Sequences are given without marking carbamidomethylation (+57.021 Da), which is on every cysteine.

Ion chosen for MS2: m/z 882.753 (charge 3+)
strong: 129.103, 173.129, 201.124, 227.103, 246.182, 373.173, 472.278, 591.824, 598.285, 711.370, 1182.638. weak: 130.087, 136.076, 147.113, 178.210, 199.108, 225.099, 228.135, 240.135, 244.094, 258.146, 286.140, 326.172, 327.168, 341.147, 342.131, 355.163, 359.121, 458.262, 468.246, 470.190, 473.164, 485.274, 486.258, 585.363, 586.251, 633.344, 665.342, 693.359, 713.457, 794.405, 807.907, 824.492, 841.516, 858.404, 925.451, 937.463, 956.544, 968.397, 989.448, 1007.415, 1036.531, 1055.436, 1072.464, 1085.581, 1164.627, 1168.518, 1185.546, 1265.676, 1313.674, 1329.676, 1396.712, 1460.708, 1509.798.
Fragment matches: y1 +K 147.11 | y2 +V 246.18 | y4 +PE 472.28 | y5 +L 585.36 | y6 +K 713.46 | y7 +Q 841.52 | y8 +D 956.54 | y9 +E 1085.58 | y10 +P 1182.64 | y10^2 591.82 | y11 +M(+15.99) 1329.68 | y11^2 665.34 | y12 +M 1460.71 | b2 +SL 201.12 | b3 +G 258.15 | b4 +D 373.17 | b5 +L 486.26 | b10 1072.46 | b11 +L 1185.55 | y1-H2O 129.10 | y1-NH3 130.09 | y7-NH3 824.49 | y10-H2O 1164.63 | y11-CH4SO 1265.68 | y11-CH4SO^2 633.34 | y12-CH4SO 1396.71 | y13-CH4SO 1509.80 | b3-H2O 240.14 | b4-H2O 355.16 | b5-H2O 468.25 | b10-NH3 1055.44 | b11-NH3 1168.52 | a2 173.13 | a5 458.26 | int PE-CO 199.11 | int PE 227.10 | int LN 228.14 | int EN 244.09 | int LGD 286.14 | int PEV 326.17 | int PED 342.13 | int NDE 359.12 | int PEDQ 470.19 | int NNDE 473.16 | int DQKL 485.27 | int PEDQK 598.29 | int PEDQKL 711.37
Assignment: SLGDLNNDENLMM(+15.99)PEDQKLPEVK at M+1 (confidence 90%); else SLGDLNNDENLM(+15.99)MPEDQKLPEVK at M+1 (confidence 10%)
The peaks do not settle the modification site.
Modifications: oxidation on M13 | Molecular formula: C110H181N29O42S2 | Monoisotopic mass: 2644.2360 Da | Observed mass: 2645.237 Da (M+1 peak) | Stretches of unproven order: S1-L2, N6-N10, P20-E21

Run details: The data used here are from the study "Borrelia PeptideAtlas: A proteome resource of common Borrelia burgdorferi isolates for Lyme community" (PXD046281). Organism of origin: Borreliella burgdorferi. Sample details: run type: fraction series; strain: B31-5A4; extract: total proteome, high pH reversed-phase fractionation; fraction: fraction 11.